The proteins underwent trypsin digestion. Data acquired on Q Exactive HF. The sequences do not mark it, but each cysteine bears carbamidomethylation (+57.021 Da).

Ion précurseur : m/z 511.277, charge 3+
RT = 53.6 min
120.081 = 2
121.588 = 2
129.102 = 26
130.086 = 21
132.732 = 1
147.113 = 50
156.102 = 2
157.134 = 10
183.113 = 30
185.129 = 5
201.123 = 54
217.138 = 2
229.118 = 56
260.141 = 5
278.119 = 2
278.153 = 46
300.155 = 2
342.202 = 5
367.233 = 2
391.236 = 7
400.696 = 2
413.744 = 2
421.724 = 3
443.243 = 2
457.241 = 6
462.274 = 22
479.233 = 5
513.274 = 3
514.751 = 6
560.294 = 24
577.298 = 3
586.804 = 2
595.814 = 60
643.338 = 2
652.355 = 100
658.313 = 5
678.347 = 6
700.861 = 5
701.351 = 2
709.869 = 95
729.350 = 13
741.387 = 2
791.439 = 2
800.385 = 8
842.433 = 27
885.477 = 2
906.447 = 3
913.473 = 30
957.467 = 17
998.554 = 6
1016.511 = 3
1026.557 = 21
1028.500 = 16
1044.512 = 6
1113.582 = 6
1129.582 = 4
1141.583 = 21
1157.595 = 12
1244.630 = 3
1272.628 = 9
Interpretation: LDLAGRDLTDALMK (confidence 0.99)
Monoisotopic mass: 1530.8076 Da | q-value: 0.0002 | Measured neutral mass: 1530.809 Da
Peak annotations: 129.102 is y1-H2O | 130.086 is y1-NH3 | 147.113 is y1 | 157.134 is internal LA-CO | 185.129 is internal LA | 201.123 is a2 | 229.118 is b2 | 260.141 is y2-H2O | 278.153 is y2 | 300.155 is internal DLA | 342.202 is b3 | 391.236 is y3 | 462.274 is y4 | 560.294 is y10^2 | 577.298 is y5 | 586.804 is y11-H2O^2 | 595.814 is y11^2 | 652.355 is y12^2 | 678.347 is y6 | 700.861 is y13-H2O^2 | 701.351 is y13-NH3^2 | 709.869 is y13^2 | 741.387 is b7 | 791.439 is y7 | 1113.582 is a11 | 1141.583 is b11